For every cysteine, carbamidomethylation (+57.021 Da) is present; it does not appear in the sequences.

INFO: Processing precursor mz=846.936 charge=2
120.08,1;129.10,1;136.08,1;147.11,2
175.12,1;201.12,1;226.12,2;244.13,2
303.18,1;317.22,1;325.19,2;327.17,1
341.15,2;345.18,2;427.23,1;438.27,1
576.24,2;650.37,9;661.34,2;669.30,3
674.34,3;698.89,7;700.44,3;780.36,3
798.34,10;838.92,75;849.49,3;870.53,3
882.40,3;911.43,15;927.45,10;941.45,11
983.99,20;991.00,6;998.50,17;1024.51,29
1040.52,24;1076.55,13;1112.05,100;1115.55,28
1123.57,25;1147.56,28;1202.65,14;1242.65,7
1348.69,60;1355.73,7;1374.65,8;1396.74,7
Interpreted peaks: 1348.69 y11, 1024.51 y8, 1123.57 y9, 911.43 y7, 798.34 y6, 1242.65 b12, 669.30 y5, 325.19 int PQV, 345.18 b4, 244.13 b3, 226.12 b3-18, 327.17 b4-18, 175.12 y1, 120.08 imm(F)
Sequence: SGVTPQVLIESMFER
Confidence in the match: 0.99
PTMs: none; Explained intensity: 28%; Backbone bonds with an ion: 9 of 14; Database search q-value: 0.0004; Observed mass: 1691.857 Da; Order not fixed by the main ion series: S1-V3, P5-Q6, S11-M12, F13-E14

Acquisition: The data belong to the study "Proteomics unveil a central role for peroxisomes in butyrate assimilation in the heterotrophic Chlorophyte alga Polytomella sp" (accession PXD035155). The sample was sourced from Polytomella sp. SAG 198.80. Experimental condition: strain: SAG 198.80; material: cells; medium: HAP medium with acetate (1 gC/L); time: exponential growth phase. Proteins were digested with trypsin. The peptides were measured on Q Exactive HF.